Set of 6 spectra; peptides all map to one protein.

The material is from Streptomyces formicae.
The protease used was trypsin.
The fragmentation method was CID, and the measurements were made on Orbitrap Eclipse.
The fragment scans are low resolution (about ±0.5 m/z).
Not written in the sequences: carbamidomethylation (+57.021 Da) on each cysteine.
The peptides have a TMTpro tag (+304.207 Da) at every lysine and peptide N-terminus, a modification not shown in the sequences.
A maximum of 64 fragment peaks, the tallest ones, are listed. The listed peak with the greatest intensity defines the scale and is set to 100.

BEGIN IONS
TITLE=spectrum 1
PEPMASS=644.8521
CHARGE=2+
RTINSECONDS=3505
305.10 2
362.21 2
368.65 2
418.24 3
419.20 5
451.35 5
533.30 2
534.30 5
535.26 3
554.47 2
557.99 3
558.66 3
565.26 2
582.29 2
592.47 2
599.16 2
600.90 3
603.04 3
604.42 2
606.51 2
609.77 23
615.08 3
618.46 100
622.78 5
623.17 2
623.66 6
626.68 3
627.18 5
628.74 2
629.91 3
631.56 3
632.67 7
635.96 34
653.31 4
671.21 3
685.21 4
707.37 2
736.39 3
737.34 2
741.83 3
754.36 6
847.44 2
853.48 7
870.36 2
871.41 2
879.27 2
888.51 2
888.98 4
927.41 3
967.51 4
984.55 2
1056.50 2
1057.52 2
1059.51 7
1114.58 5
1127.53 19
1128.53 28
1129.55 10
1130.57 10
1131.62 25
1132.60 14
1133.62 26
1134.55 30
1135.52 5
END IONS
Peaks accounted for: y_8 (927.41), b_1 +G (362.21), b_3 +GY (582.29), b_4 +A (653.31), b_5 +T (754.36), b_6 +V (853.48), b_7 +N (967.51), b_8 +F (1114.58), y_2-NH3 (305.10), y_3-H2O (418.24), b_5-H2O (736.39), precursor-H2O 2+ (635.96)
Candidates, best first:
#1 GGYATVNFR - 0.99

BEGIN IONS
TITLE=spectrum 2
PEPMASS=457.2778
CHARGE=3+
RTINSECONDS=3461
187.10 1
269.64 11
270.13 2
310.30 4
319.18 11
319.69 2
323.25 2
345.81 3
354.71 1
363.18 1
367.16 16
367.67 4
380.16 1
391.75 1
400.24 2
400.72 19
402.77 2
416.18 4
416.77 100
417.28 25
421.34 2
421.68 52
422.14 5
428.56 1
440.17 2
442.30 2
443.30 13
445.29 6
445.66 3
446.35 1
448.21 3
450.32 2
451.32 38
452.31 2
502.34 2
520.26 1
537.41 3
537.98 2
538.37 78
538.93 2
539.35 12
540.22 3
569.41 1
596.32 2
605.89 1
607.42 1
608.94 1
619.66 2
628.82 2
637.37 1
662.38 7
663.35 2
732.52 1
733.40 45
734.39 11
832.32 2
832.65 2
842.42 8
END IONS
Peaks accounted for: y_1 +K (451.32), y_2 +S (538.37), y_2 2+ (269.64), y_3 2+ +V (319.18), b_3 +IDE (662.38), b_4 +A (733.40), b_4 2+ (367.16), b_5 2+ +V (416.77), y_4-H2O 2+ (345.81), y_1 M+1 (452.31), b_3 M+1 (663.35), b_4 M+1 (734.39)
Candidates, best first:
#1 IDEAVSK - 0.98

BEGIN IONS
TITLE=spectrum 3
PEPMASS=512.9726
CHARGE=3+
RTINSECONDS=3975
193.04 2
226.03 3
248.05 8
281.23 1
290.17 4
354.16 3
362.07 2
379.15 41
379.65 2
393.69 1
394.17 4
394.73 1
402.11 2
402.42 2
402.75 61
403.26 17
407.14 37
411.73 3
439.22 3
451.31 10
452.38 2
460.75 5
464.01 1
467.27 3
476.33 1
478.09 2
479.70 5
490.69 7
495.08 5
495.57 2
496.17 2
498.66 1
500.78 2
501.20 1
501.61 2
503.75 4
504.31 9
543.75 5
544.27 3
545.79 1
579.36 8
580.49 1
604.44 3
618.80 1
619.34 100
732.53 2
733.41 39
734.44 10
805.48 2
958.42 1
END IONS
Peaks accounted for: y_1 +K (451.31), y_2 +Q (579.36), y_2 2+ (290.17), y_3 2+ +Q (354.16), y_4 2+ +P (402.75), y_5 2+ +E (467.27), b_2 +WI (604.44), b_3 +E (733.41), b_5 2+ +PQ (479.70), b_6 2+ +Q (543.75), b_4-H2O 2+ (407.14), y_1 M+1 (452.38), y_2 M+1 (580.49), b_3 M+1 (734.44)
Candidates, best first:
#1 WIEPQQK - 0.99

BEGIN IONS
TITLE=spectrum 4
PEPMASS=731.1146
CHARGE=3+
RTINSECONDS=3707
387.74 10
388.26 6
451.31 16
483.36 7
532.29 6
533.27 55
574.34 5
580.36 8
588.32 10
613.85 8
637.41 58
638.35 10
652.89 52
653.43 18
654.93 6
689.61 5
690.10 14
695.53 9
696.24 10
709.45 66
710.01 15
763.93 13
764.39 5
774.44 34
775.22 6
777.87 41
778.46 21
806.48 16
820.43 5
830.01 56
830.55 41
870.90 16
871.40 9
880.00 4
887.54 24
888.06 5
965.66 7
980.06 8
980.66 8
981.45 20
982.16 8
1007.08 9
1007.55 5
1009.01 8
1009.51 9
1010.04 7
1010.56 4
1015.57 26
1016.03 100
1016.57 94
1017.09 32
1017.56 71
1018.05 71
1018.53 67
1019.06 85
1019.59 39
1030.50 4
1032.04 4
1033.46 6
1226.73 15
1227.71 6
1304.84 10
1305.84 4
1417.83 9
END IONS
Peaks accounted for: y_1 +K (451.31), y_2 +E (580.36), y_3 +G (637.41), y_4 +H (774.44), y_4 2+ (387.74), y_6 +EI (1016.57), y_8 +PL (1226.73), y_8 2+ (613.85), y_9 2+ +K (830.01), b_2 +LD (533.27), b_3 +K (965.66), b_3 2+ (483.36), b_5 2+ +PL (588.32), b_6 +E (1304.84), b_6 2+ (652.89), b_7 +I (1417.83), b_7 2+ (709.45), b_8 2+ +H (777.87), b_9 2+ +G (806.48), b_10 2+ +E (870.90), y_5 or y_10 2+ (887.54), y_3 M+1 (638.35), y_8 M+1 (1227.71), b_6 M+1 (1305.84)
Candidates, best first:
#1 LDKPLEIHGEK - 0.99

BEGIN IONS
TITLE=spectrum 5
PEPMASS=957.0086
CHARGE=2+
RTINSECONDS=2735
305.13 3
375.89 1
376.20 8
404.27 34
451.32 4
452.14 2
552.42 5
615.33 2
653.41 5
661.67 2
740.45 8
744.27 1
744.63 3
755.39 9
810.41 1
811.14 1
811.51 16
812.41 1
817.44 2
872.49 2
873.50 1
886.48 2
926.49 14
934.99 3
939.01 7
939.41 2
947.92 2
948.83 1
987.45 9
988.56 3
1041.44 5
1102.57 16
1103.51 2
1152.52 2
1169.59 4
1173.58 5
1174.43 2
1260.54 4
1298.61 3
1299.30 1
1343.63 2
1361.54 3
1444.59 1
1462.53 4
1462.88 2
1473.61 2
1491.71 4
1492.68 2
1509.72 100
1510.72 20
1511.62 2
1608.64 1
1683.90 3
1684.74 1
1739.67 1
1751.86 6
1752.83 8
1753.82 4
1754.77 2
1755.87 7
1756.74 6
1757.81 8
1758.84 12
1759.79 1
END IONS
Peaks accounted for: y_1 +K (451.32), y_2 +T (552.42), y_3 +T (653.41), y_4 +S (740.45), y_5 +A (811.51), y_6 +D (926.49), y_7 +D (1041.44), y_8 +Q (1169.59), y_9 +E (1298.61), y_11 +PN (1509.72), y_11 2+ (755.39), b_1 +V (404.27), b_3 +PN (615.33), b_5 +EQ (872.49), b_6 +D (987.45), b_7 +D (1102.57), b_8 +A (1173.58), b_9 +S (1260.54), b_10 +T (1361.54), y_8-NH3 (1152.52), y_11-H2O (1491.71), b_10-H2O (1343.63), a_1 (376.20), precursor-H2O 2+ (947.92), y_1 M+1 (452.14), y_5 M+1 (812.41), b_5 M+1 (873.50), b_6 M+1 (988.56), b_7 M+1 (1103.51), b_8 M+1 (1174.43), y_11 M+1 (1510.72)
Candidates, best first:
#1 VPNEQDDASTTK - 0.99

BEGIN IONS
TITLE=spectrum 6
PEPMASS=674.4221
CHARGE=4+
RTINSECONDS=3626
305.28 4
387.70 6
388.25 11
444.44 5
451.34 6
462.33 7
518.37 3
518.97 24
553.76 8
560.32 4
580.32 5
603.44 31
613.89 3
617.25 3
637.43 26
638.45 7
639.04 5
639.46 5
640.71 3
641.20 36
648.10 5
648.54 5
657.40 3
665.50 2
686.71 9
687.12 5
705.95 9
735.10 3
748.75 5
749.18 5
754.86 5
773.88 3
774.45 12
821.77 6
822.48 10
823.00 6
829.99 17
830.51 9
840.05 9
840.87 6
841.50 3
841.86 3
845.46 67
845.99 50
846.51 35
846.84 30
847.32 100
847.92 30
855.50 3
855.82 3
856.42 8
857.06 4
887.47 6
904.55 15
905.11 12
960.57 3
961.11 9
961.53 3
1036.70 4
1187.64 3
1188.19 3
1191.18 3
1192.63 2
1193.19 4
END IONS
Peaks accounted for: y_1 +K (451.34), y_2 +E (580.32), y_3 +G (637.43), y_4 +H (774.45), y_8 2+ (613.89), y_9 2+ +K (829.99), b_4 (1036.70), b_4 2+ (518.97), b_7 2+ +KPL (840.05), b_8 3+ +E (603.44), b_9 2+ +I (961.11), b_9 3+ (641.20), b_11 3+ +HG (705.95), b_8 2+ or b_3-NH3 (904.55), y_3 M+1 (638.45)
Candidates, best first:
#1 AKLDKPLEIHGEK - 0.99

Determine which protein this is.
Conserved membrane protein in copper uptake, YcnI (KY5_3980, A0A291QBQ3).

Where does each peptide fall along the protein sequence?
GGYATVNFR (40-48), VPNEQDDASTTK (49-60), AKLDKPLEIHGEK (89-101), LDKPLEIHGEK (91-101), IDEAVSK (102-108), WIEPQQK (156-162).

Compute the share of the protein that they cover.
The protein has 240 residues and they cover 48 of them (20%).